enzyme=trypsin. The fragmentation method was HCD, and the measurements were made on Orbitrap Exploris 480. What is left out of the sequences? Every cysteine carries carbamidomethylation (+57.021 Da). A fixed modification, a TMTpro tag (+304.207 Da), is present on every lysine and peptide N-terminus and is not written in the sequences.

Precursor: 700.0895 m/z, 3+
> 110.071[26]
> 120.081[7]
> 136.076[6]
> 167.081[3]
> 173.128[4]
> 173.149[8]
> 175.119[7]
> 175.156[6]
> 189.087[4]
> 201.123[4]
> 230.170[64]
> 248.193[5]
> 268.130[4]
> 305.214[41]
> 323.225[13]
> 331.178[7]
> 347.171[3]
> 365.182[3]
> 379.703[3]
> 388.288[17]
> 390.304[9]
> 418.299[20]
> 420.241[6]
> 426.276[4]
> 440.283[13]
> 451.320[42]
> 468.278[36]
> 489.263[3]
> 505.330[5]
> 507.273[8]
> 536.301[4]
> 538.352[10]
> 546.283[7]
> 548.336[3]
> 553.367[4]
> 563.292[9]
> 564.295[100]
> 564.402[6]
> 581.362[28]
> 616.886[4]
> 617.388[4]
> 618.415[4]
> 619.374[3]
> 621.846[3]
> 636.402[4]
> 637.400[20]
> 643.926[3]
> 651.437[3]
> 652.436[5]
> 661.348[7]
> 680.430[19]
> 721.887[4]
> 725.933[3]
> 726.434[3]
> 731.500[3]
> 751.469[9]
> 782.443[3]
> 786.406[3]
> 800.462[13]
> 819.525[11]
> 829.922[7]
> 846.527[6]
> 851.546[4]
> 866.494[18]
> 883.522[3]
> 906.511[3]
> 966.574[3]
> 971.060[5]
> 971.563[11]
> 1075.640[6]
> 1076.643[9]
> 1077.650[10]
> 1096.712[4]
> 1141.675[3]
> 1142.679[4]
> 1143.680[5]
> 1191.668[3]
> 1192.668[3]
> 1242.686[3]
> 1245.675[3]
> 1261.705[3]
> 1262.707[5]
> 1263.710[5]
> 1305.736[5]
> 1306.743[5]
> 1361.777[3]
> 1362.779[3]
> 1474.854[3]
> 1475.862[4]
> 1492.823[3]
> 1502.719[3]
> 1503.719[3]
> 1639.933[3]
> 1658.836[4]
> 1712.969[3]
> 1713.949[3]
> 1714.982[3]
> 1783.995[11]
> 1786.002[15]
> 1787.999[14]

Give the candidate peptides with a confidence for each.
YLVADKYWK, 0.99

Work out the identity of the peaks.
451.320  y1
305.214  whole tag
468.278  b1
581.362  b2
637.400  y2
680.430  b3
866.494  b5
440.283  a1
800.462  y3
751.469  b4
136.076  immonium Y
652.436  a3
617.388  y4^2 iso1
616.886  y4^2
553.367  a2
619.374  int(ADK)
Another precursor seems to contribute: DSGPPPSTVSEAEFEDIMKR, charge 4, m/z 700.86; its peaks: y1 175.119, b2 507.273, b3 564.295, b4 661.348, y4 851.546, y5 966.574, y7 1242.686, y11 1658.836